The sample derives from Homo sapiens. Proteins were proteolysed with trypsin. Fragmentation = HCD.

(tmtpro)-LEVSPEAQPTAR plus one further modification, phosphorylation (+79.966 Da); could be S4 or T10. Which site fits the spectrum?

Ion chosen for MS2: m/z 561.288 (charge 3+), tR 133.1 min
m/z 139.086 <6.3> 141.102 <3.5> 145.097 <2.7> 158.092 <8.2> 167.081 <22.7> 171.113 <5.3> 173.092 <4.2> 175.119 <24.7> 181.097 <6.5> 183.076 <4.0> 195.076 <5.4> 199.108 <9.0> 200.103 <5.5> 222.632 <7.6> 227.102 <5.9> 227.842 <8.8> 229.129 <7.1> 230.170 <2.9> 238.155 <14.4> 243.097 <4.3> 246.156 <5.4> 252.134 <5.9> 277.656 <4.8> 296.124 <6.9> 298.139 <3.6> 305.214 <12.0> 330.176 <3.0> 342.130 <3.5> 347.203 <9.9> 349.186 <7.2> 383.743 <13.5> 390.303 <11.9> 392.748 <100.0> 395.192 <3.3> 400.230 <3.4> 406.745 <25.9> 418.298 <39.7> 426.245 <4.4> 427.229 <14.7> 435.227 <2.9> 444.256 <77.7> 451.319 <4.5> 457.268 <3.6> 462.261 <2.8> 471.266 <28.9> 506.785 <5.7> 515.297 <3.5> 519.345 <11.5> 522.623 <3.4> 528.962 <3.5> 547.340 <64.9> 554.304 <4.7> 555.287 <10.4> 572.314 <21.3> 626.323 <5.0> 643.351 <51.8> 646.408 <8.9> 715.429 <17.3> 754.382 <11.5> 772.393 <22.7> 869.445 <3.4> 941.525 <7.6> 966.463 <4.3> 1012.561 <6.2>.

It is S4, and not T10, that fits y4 at 444.256, y6 at 643.351 and y7 at 772.393. Modified at S4: (tmtpro)-LEVS(ph)PEAQPTAR.

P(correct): 99%
Assigned peaks:
145.097  internal TA-28
158.092  y1-17
171.113  internal PT-28
173.092  internal TA
175.119  y1
181.097  internal PT-18
199.108  internal PT
200.103  internal AQ
222.632  y4^2+
227.102  internal PE
229.129  y2-17
246.156  y2
277.656  y5-18^2+
298.139  internal PEA
305.214  intact tag
330.176  y3-17
347.203  y3
390.303  a1
418.298  b1
426.245  y4-18
427.229  y4-17
435.227  y8^2+
444.256  y4
519.345  a2
547.340  b2
554.304  y5-18
555.287  parent-18^3+
572.314  y5
626.323  y6-17
643.351  y6
646.408  b3
715.429  b4-98
754.382  y7-18
772.393  y7
869.445  y8
941.525  b6-98
1012.561  b7-98